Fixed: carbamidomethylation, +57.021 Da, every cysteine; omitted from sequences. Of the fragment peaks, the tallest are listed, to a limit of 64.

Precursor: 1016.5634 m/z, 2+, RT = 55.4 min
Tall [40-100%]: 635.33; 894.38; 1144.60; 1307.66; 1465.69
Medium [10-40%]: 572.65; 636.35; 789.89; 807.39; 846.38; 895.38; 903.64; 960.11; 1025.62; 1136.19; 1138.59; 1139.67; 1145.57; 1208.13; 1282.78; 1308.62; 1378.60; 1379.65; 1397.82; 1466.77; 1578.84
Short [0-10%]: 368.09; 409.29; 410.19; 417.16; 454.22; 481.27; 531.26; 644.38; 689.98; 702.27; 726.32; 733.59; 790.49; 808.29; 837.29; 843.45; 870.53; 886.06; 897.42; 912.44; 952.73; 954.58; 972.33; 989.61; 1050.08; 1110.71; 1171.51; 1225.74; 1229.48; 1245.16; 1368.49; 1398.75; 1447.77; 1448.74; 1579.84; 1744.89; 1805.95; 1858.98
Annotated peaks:
635.33: y5
807.39: y7
894.38: y8
1144.60: y10
572.65: y10^2+
1307.66: y11
1378.60: y12
689.98: y12^2+
1465.69: y13
733.59: y13^2+
1578.84: y14
789.89: y14^2+
846.38: y15^2+
1805.95: y17
903.64: y17^2+
960.11: y18^2+
454.22: b5
1025.62: b10
1138.59: b11
1225.74: b12
1282.78: b13
1397.82: b14
1744.89: b17
417.16: y3-H2O
531.26: y4-NH3
989.61: y9-H2O
1447.77: y13-H2O
870.53: b9-H2O
1110.71: a11
808.29: y7 isotope
895.38: y8 isotope
1139.67: b11 isotope
1145.57: y10 isotope
1308.62: y11 isotope
1379.65: y12 isotope
1398.75: b14 isotope
1466.77: y13 isotope
Likeliest peptide: ILGGLLSAYHLSGDSLFLR
Est. probability: 99%
Modifications: none | Elemental formula: C94H150N24O26 | Calculated mass: 2031.1153 Da | Error: -1.5 ppm | Cleavages seen: 14 of 18 | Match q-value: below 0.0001 | Species: Homo sapiens | Precursor neutral mass: 2031.112 Da | Order not shown by the fragments: S15-F17, L18-R19

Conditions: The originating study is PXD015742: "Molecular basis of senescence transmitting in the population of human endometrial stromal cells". The sample was sourced from Homo sapiens. Conditions of this sample: strain: endometrial stromal cells from menstrual blood; material: conditioned medium (secretome); treatment: sublethal H2O2 oxidative stress (senescent); time: 7 days after oxidative stress; medium: serum-free DMEM/F12, 16 h conditioning. Proteins were digested with trypsin. Mass spectrometer: LTQ Orbitrap Velos. MS2 resolution: low (0.5 m/z tolerance).